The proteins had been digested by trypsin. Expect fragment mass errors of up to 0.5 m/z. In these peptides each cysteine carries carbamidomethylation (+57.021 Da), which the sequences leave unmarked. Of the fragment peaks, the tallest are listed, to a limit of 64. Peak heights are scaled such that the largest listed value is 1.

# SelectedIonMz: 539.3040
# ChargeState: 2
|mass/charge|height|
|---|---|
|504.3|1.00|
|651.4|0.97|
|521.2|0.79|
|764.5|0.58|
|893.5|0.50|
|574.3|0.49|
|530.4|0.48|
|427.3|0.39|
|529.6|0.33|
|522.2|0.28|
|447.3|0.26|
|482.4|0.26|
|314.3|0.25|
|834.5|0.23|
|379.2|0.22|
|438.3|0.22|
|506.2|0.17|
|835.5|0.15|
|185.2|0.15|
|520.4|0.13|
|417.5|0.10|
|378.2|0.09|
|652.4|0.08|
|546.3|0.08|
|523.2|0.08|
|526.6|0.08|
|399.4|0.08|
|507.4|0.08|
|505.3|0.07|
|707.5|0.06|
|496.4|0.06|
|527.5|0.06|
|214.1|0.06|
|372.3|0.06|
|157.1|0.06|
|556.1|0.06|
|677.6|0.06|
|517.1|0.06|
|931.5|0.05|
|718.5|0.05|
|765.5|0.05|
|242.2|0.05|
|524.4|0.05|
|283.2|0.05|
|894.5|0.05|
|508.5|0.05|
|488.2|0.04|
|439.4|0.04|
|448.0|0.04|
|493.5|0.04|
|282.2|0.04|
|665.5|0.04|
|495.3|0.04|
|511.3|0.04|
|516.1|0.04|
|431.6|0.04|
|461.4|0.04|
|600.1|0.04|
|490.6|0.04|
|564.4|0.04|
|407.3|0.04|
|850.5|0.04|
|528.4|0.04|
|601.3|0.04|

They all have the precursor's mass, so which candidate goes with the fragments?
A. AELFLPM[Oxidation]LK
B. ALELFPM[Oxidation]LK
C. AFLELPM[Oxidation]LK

B.

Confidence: high
Peak identities:
y_4 504.3
y_5 651.4
y_6 764.5
y_7 893.5
b_5 574.3
prec-H2O^2 530.4
b_4 427.3
y_7^2 447.3
b_3 314.3
y_7-H2O^2 438.3
b_2 185.2
y_5 isotope 652.4
y_4 isotope 505.3
a_2 157.1
b_8 931.5
y_6 isotope 765.5
y_2-H2O 242.2
y_7 isotope 894.5
y_3 407.3